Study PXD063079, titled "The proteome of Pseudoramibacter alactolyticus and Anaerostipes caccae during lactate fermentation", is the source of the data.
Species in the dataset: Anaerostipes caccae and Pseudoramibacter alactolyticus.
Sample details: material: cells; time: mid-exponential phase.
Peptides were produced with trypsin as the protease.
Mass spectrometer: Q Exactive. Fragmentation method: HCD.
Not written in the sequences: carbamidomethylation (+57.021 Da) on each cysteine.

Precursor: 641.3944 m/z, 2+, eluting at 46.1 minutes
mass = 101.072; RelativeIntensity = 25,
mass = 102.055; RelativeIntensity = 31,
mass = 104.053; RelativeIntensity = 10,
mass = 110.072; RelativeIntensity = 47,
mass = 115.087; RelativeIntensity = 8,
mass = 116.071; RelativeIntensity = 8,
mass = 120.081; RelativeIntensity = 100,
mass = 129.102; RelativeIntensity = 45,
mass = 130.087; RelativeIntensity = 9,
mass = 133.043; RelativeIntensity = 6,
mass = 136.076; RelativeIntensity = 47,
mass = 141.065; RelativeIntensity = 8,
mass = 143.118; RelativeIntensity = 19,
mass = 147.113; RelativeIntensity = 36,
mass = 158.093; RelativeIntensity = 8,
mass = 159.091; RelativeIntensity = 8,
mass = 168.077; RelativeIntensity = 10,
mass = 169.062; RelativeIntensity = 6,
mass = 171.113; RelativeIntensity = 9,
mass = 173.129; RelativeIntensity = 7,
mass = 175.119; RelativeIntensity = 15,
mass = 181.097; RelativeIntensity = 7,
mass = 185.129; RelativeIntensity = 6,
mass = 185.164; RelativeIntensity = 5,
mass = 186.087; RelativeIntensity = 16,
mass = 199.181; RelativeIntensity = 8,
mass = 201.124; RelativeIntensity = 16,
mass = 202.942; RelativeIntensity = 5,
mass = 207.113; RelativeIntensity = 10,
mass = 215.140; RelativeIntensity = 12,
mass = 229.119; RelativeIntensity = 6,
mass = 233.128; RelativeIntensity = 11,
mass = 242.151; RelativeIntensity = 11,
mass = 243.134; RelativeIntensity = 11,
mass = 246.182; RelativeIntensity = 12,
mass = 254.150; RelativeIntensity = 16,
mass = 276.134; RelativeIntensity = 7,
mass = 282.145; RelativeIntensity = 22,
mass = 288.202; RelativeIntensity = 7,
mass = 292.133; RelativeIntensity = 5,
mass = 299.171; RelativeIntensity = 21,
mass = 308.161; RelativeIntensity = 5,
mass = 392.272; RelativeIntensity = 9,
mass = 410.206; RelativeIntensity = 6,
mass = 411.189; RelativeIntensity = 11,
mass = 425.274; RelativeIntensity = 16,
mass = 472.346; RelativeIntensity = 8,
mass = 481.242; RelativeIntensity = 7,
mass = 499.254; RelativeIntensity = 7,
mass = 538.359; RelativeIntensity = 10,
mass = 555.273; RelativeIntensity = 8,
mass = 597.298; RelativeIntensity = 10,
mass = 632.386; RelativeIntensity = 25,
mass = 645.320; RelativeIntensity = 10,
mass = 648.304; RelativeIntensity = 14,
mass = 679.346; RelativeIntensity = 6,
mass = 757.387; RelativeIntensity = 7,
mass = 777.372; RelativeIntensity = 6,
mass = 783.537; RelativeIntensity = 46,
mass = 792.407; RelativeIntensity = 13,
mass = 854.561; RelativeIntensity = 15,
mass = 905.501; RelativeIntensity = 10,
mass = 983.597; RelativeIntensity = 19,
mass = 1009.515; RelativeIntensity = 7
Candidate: QGLEAPTILLVK (0.99)
Mods: none
Calculated monoisotopic mass: 1280.7704 Da
Explained intensity: 46%
Backbone bonds with an ion: 7 of 11
Order not shown by the fragments: Q1-G2, P6-I8
Peak assignments:
mass = 101.072; RelativeIntensity = 25; label = a_1,
mass = 102.055; RelativeIntensity = 31; label = immonium E,
mass = 104.053; RelativeIntensity = 10; label = unknown,
mass = 110.072; RelativeIntensity = 47; label = unknown,
mass = 115.087; RelativeIntensity = 8; label = unknown,
mass = 116.071; RelativeIntensity = 8; label = unknown,
mass = 120.081; RelativeIntensity = 100; label = unknown,
mass = 129.102; RelativeIntensity = 45; label = y_1-18,
mass = 130.087; RelativeIntensity = 9; label = y_1-17,
mass = 133.043; RelativeIntensity = 6; label = unknown,
mass = 136.076; RelativeIntensity = 47; label = unknown,
mass = 141.065; RelativeIntensity = 8; label = unknown,
mass = 143.118; RelativeIntensity = 19; label = unknown,
mass = 147.113; RelativeIntensity = 36; label = y_1,
mass = 158.093; RelativeIntensity = 8; label = a_2,
mass = 159.091; RelativeIntensity = 8; label = unknown,
mass = 168.077; RelativeIntensity = 10; label = b_2-18,
mass = 169.062; RelativeIntensity = 6; label = b_2-17,
mass = 171.113; RelativeIntensity = 9; label = unknown,
mass = 173.129; RelativeIntensity = 7; label = unknown,
mass = 175.119; RelativeIntensity = 15; label = unknown,
mass = 181.097; RelativeIntensity = 7; label = unknown,
mass = 185.129; RelativeIntensity = 6; label = unknown,
mass = 185.164; RelativeIntensity = 5; label = unknown,
mass = 186.087; RelativeIntensity = 16; label = b_2,
mass = 199.181; RelativeIntensity = 8; label = unknown,
mass = 201.124; RelativeIntensity = 16; label = unknown,
mass = 202.942; RelativeIntensity = 5; label = unknown,
mass = 207.113; RelativeIntensity = 10; label = unknown,
mass = 215.140; RelativeIntensity = 12; label = unknown,
mass = 229.119; RelativeIntensity = 6; label = unknown,
mass = 233.128; RelativeIntensity = 11; label = unknown,
mass = 242.151; RelativeIntensity = 11; label = unknown,
mass = 243.134; RelativeIntensity = 11; label = unknown,
mass = 246.182; RelativeIntensity = 12; label = y_2,
mass = 254.150; RelativeIntensity = 16; label = unknown,
mass = 276.134; RelativeIntensity = 7; label = unknown,
mass = 282.145; RelativeIntensity = 22; label = b_3-17,
mass = 288.202; RelativeIntensity = 7; label = unknown,
mass = 292.133; RelativeIntensity = 5; label = unknown,
mass = 299.171; RelativeIntensity = 21; label = b_3,
mass = 308.161; RelativeIntensity = 5; label = unknown,
mass = 392.272; RelativeIntensity = 9; label = y_7^2,
mass = 410.206; RelativeIntensity = 6; label = b_4-18,
mass = 411.189; RelativeIntensity = 11; label = b_4-17,
mass = 425.274; RelativeIntensity = 16; label = int(PTIL),
mass = 472.346; RelativeIntensity = 8; label = y_4,
mass = 481.242; RelativeIntensity = 7; label = b_5-18,
mass = 499.254; RelativeIntensity = 7; label = b_5,
mass = 538.359; RelativeIntensity = 10; label = int(PTILL),
mass = 555.273; RelativeIntensity = 8; label = unknown,
mass = 597.298; RelativeIntensity = 10; label = unknown,
mass = 632.386; RelativeIntensity = 25; label = p-18^2,
mass = 645.320; RelativeIntensity = 10; label = unknown,
mass = 648.304; RelativeIntensity = 14; label = unknown,
mass = 679.346; RelativeIntensity = 6; label = b_7-18,
mass = 757.387; RelativeIntensity = 7; label = unknown,
mass = 777.372; RelativeIntensity = 6; label = unknown,
mass = 783.537; RelativeIntensity = 46; label = y_7,
mass = 792.407; RelativeIntensity = 13; label = unknown,
mass = 854.561; RelativeIntensity = 15; label = y_8,
mass = 905.501; RelativeIntensity = 10; label = b_9-18,
mass = 983.597; RelativeIntensity = 19; label = y_9,
mass = 1009.515; RelativeIntensity = 7; label = unknown